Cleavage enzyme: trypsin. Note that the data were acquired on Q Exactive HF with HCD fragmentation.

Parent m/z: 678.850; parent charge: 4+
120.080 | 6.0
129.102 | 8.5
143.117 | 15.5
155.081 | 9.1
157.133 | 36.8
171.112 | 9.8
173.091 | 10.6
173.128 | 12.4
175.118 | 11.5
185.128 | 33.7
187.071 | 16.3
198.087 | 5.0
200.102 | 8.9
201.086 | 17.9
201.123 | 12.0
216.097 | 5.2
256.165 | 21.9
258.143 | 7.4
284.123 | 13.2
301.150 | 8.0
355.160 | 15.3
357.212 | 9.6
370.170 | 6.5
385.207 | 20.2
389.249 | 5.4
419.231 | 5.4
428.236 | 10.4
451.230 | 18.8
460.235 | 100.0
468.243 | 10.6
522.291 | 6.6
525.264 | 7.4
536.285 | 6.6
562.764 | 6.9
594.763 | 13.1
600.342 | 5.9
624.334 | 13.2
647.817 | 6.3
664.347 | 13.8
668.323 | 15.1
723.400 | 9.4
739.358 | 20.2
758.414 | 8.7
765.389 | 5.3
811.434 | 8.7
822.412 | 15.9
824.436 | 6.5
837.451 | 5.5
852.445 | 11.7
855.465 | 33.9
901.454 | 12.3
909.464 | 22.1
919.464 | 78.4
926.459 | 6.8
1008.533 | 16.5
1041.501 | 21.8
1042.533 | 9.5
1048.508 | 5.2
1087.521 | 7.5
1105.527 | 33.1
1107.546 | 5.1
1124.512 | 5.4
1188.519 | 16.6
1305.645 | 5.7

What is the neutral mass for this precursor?
2711.371 Da, found by subtracting 1.00728 from the m/z and multiplying the difference by 4.

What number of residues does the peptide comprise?
It has 27 residues.

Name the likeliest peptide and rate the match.
ALAEPGEAIGVVTAQSIGEPGTQM[Oxidation]TLR (very high, 99%)

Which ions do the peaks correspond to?
175.118 y1 | 389.249 y3 | 536.285 y4 | 664.347 y5 | 765.389 y6 | 822.412 y7 | 919.464 y8 | 460.235 y8 2+ | 1048.508 y9 | 1105.527 y10 | 1305.645 y12 | 185.128 b2 | 256.165 b3 | 385.207 b4 | 668.323 b7 | 739.358 b8 | 852.445 b9 | 909.464 b10 | 1008.533 b11 | 600.342 y5-CH4SO | 758.414 y7-CH4SO | 855.465 y8-CH4SO | 901.454 y8-H2O | 428.236 y8-CH4SO 2+ | 451.230 y8-H2O 2+ | 1087.521 y10-H2O | 1107.546 y22-NH3 2+ | 157.133 a2 | 357.212 a4 | 143.117 int IG-CO | 155.081 int PG | 171.112 int IG | 173.091 int TA | 173.128 int VT-CO | 187.071 int GE | 198.087 int QS-H2O | 200.102 int AQ | 201.086 int AE | 201.123 int VT | 216.097 int QS | 258.143 int SIG | 284.123 int EPG | 301.150 int TAQ | 355.160 int AEPG | 468.243 int PGEAI | 525.264 int PGEAIG

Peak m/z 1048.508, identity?
Identity of m/z 1048.508: y9 - the last 9 residues (EPGTQMTLR), charge 1+.

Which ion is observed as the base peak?
The signal at m/z 460.235 is annotated y8 2+: the last 8 residues (PGTQMTLR), charge 2+.